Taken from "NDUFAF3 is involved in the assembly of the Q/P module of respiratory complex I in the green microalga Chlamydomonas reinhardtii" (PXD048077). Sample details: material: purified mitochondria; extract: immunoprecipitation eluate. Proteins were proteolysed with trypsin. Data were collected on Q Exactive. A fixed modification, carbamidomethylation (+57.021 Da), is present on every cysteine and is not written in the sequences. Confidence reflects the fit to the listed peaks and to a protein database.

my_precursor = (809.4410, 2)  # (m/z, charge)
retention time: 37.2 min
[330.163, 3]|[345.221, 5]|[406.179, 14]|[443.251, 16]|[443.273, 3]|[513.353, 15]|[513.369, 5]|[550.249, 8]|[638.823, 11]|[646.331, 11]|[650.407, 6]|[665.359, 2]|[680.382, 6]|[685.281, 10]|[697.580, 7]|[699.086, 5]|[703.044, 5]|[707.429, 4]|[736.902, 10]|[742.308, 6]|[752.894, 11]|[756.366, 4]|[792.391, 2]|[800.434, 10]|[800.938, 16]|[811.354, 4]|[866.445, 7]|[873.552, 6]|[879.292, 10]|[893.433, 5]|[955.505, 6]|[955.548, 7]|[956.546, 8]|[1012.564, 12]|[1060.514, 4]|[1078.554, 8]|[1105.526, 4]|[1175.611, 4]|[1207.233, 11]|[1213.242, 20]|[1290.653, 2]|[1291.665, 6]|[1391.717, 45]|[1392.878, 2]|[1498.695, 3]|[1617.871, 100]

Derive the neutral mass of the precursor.
(m/z − 1.00728) × 2 = 1616.867 Da.

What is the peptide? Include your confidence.
ILTDYGFTGHPLRK (prob. 99%)

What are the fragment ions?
{"330.16": "LTD internal", "443.25": "b4", "513.35": "y4", "650.41": "y5", "707.43": "y6", "752.89": "y13++", "792.39": "b7-H2O", "800.43": "p-H2O++", "800.94": "p-NH3++", "893.43": "b8-H2O", "955.55": "y8", "956.55": "y8 iso1", "1012.56": "y9", "1105.53": "b10", "1175.61": "y10", "1290.65": "y11", "1391.72": "y12", "1617.87": "p"}